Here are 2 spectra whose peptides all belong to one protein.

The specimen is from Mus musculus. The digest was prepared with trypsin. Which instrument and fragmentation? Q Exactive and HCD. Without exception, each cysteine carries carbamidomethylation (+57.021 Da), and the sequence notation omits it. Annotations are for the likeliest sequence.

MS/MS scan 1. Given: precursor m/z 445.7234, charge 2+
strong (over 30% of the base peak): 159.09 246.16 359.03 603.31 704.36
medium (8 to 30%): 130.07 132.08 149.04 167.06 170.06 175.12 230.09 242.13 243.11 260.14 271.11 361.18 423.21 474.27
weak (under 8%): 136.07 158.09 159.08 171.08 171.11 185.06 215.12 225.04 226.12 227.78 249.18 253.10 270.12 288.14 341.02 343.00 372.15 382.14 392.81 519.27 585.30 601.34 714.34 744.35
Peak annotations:
175.12	y1
246.16	y2
361.18	y3
474.27	y4
603.31	y5
704.36	y6
288.14	b2
158.09	y1-NH3
585.30	y5-H2O
270.12	b2-H2O
260.14	a2
159.09	immonium W
Top candidate: WTELDAR
Confidence: 99%
Also possible: none close

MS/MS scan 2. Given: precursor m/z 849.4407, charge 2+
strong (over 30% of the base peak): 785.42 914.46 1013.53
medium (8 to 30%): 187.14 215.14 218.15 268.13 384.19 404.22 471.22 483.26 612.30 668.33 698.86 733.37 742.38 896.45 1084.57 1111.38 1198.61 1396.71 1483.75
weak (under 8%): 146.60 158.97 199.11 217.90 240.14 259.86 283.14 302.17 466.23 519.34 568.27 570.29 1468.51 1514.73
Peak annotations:
218.15	y2
404.22	y4
785.42	y8
914.46	y9
1013.53	y10
1084.57	y11
1198.61	y12
1396.71	y14
698.86	y14²⁺
1483.75	y15
742.38	y15²⁺
215.14	b2
302.17	b3
733.37	y15-H2O²⁺
668.33	b7-NH3
896.45	b9-NH3
187.14	a2
199.11	int(PT)
283.14	int(PGQ)
384.19	int(PTNA)
483.26	int(PTNAV)
568.27	int(PGQVAD)
612.30	int(PTNAVE)
Top candidate: TLSPTNAVEPGQVADAK
Confidence: 99%
Also possible: none close

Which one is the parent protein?
EMILIN-2 (Emilin2, Q8K482).

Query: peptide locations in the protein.
TLSPTNAVEPGQVADAK (160-176), WTELDAR (455-461).

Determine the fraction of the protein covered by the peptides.
Out of 1074 residues, 24; that is 2%.